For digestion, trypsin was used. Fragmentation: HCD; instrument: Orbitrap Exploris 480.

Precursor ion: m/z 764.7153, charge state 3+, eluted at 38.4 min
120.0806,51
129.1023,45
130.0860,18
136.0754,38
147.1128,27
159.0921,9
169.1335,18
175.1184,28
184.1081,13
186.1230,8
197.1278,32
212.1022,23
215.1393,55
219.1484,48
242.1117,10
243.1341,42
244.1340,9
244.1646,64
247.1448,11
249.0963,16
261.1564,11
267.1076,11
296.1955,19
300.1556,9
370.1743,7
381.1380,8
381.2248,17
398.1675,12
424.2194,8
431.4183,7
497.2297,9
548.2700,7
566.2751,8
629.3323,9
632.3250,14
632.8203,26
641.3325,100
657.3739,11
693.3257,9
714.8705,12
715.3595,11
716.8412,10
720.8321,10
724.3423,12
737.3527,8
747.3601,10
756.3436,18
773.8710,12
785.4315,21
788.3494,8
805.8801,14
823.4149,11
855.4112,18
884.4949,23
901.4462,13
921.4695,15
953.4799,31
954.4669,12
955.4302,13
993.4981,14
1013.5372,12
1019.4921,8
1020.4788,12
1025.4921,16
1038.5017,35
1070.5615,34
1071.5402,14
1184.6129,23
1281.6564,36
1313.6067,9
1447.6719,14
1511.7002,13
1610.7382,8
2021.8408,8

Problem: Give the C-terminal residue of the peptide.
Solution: R (arginine).

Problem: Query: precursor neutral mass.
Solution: Applying (m/z − 1.00728) × 3 yields 2291.124 Da.

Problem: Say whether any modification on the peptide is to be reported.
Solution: Yes, the peptide is modified: oxidation on M18.

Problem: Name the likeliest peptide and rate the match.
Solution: LEGSPVVVAQNDKFDASM[+15.9949]VNR
Confidence: near certain

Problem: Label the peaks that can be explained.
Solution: 175.1184 y1 | 693.3257 y6 | 955.4302 y8 | 720.8321 y12²⁺ | 1511.7002 y13 | 756.3436 y13²⁺ | 1610.7382 y14 | 805.8801 y14²⁺ | 855.4112 y15²⁺ | 953.4799 y17²⁺ | 1025.4921 y19²⁺ | 243.1341 b2 | 300.1556 b3 | 629.3323 y6-CH4SO | 724.3423 y13-CH4SO²⁺ | 823.4149 y15-CH4SO²⁺ | 921.4695 y17-CH4SO²⁺ | 993.4981 b19-H2O²⁺ | 215.1393 a2 | 242.1117 int. GSP | 296.1955 int. PVV | 120.0806 immonium F
Likely interfering peptide: VFPNGEVQYLHPK/2 at m/z 764.40, with 147.1128 y1 | 244.1646 y2 | 247.1448 b2 | 381.2248 y3 | 657.3739 y5 | 785.4315 y6 | 884.4949 y7 | 1013.5372 y8 | 1070.5615 y9 | 1281.6564 y11